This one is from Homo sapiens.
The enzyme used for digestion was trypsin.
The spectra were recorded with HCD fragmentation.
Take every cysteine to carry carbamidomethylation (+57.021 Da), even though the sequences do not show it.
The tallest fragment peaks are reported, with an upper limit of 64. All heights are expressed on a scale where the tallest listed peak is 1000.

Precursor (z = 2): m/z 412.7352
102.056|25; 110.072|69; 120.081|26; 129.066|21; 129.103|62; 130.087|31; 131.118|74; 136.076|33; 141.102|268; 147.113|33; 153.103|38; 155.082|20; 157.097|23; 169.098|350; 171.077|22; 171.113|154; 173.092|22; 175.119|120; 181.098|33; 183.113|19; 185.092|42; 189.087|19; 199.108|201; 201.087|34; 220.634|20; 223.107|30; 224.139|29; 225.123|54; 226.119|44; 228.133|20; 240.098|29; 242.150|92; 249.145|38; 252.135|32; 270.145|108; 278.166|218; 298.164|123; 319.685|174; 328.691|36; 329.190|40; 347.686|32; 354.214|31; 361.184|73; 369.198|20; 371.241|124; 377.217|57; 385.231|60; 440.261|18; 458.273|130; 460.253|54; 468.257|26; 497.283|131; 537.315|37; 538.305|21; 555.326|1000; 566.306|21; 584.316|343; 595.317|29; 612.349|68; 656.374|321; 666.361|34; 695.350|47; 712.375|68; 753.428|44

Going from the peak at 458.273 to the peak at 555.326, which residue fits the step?
It works out to 97.053, which fits proline (P) (residue mass 97.053).

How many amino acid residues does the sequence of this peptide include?
8 residues.

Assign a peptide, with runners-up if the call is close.
APTPSPVR
How sure: 99%

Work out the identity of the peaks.
141.102 a(2) | 157.097 internal-PS-CO | 169.098 b(2) | 171.113 internal-PT-CO | 175.119 y(1) | 181.098 internal-PT-H2O | 185.092 internal-PS | 199.108 internal-PT | 220.634 y(4)-H2O++ | 242.150 a(3) | 252.135 b(3)-H2O | 270.145 b(3) | 278.166 y(5)++ | 319.685 y(6)-H2O++ | 328.691 y(6)++ | 354.214 y(3)-NH3 | 371.241 y(3) | 377.217 y(7)++ | 440.261 y(4)-H2O | 458.273 y(4) | 537.315 y(5)-H2O | 538.305 y(5)-NH3 | 555.326 y(5) | 656.374 y(6) | 753.428 y(7)

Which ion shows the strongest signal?
mz=555.326; ion=y(5); description=the last 5 residues (PSPVR), charge 1+

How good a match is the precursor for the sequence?
The error is +0.8 ppm, given a calculated m/z of 412.7349.

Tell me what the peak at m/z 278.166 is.
The annotation at m/z 278.166 is y(5)++, which stands for the last 5 residues (PSPVR), charge 2+.